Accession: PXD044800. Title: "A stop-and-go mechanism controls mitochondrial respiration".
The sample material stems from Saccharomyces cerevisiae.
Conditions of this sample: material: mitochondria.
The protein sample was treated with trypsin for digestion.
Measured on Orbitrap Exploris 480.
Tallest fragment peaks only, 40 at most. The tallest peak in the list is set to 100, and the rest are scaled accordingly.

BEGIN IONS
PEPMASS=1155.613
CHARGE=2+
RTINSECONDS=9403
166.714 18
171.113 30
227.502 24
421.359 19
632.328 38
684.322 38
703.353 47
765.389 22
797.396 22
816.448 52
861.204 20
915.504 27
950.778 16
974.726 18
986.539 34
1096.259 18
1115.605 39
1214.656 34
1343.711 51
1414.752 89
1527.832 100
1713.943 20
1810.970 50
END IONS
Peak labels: y6 = 632.328; y7 +A = 703.353; y8 +L = 816.448; y9 +V = 915.504; y10 +A = 986.539; y11 +E = 1115.605; y12 +V = 1214.656; y13 +E = 1343.711; y14 +A = 1414.752; y15 +L = 1527.832; y17 +SV = 1713.943; y18 +P = 1810.970; b2 +VA = 171.113; b7 = 684.322; b8-H2O = 765.389
Likeliest peptide: VAVDDPSVLAEVEAVLAGVEAEK, secure
Modifications: none
Intensity explained: 81%
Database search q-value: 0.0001
Measured neutral mass: 2309.211 Da
Residues the ladder does not order: V1-A2, V3-D5, G18-K23